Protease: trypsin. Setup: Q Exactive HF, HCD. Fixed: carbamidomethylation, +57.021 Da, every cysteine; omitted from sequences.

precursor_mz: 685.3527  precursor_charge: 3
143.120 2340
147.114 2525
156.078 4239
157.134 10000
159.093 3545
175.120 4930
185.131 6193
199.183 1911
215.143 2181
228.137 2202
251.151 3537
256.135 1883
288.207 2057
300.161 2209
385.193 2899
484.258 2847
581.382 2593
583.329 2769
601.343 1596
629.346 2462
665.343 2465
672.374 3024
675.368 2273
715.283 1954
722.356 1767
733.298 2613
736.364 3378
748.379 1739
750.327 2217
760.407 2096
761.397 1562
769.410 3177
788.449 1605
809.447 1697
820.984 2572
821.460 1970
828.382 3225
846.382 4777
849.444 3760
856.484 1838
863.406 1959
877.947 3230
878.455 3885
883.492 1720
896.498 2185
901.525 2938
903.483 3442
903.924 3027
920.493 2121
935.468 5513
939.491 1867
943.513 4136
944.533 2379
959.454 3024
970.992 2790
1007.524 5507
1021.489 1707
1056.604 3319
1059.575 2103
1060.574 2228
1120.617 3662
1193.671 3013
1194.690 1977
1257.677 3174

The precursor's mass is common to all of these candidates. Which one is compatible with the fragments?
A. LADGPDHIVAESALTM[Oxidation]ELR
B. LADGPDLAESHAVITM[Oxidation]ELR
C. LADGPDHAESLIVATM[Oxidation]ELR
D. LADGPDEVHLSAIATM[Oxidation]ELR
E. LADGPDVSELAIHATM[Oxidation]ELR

Answer: D
b and y ions matched in the spectrum: 8 for A, 8 for B, 9 for C, 14 for D and 9 for E.

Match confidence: very high, 99%
Labelled peaks: 175.120: y1, 288.207: y2, 665.343: y5, 736.364: y6, 849.444: y7, 920.493: y8, 1007.524: y9, 1120.617: y10, 1257.677: y11, 629.346: y11++, 877.947: y16++, 935.468: y17++, 970.992: y18++, 185.131: b2, 300.161: b3, 672.374: y6-CH4SO, 903.483: y8-NH3, 1193.671: y11-CH4SO, 157.134: a2, 878.455: y16++ isotope